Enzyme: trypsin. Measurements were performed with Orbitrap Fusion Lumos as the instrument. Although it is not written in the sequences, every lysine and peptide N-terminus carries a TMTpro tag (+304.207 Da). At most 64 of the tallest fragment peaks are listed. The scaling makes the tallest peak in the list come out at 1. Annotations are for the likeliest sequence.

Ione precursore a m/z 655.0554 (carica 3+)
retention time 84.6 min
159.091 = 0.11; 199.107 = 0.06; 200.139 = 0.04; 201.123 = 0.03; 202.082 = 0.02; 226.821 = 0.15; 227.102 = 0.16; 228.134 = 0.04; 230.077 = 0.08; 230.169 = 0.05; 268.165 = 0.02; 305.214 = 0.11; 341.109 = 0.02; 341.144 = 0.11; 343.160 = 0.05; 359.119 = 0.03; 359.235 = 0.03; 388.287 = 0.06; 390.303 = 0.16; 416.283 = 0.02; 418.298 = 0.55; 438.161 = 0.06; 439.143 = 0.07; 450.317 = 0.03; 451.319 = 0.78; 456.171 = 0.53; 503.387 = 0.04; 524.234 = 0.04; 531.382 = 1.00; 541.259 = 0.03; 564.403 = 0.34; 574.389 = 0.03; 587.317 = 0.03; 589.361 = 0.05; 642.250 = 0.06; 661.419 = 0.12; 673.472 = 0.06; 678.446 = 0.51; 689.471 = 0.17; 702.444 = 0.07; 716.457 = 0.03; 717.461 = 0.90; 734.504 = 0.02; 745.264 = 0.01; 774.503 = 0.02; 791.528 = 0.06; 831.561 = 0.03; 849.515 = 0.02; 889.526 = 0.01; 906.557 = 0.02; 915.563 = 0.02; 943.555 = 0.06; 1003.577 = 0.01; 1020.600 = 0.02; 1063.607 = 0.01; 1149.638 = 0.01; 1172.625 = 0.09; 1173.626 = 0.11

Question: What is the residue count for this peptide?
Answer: The peptide is 11 residues long.

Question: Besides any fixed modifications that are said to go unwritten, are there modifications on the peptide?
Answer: No reportable modification.

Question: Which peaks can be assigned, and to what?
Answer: y1 +K at 451.319, y2 +L at 564.403, y3 +N at 678.446, y4 +I at 791.528, y5 +D at 906.557, y6 +N at 1020.600, y7 +E at 1149.638, b1 +I at 418.298, b2 +I at 531.382, b3 +W at 717.461, b5 +PE at 943.555, b7 +ND at 1172.625, y3-NH3 at 661.419, y4-NH3 at 774.503, y5-NH3 at 889.526, y6-NH3 at 1003.577, a1 at 390.303, a2 at 503.387, a3 at 689.471, a5 at 915.563, int. PE-CO at 199.107, int. IN-CO at 200.139, int. ND-CO at 202.082, int. PE at 227.102, int. IN at 228.134, int. ND at 230.077, int. END-H2O at 341.109, int. PEN at 341.144, int. NDI at 343.160, int. END at 359.119, int. PEND at 456.171, immonium W at 159.091, whole tag at 305.214, b7+i at 1173.626

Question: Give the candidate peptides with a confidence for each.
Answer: IIWPENDINLK 99%
Likely also present: GQVIFVDAPGLIK/3 at m/z 655.74, with b3 at 589.361, b4 at 702.444, y4 at 734.504, y5 at 831.561, b5 at 849.515, b7 at 1063.607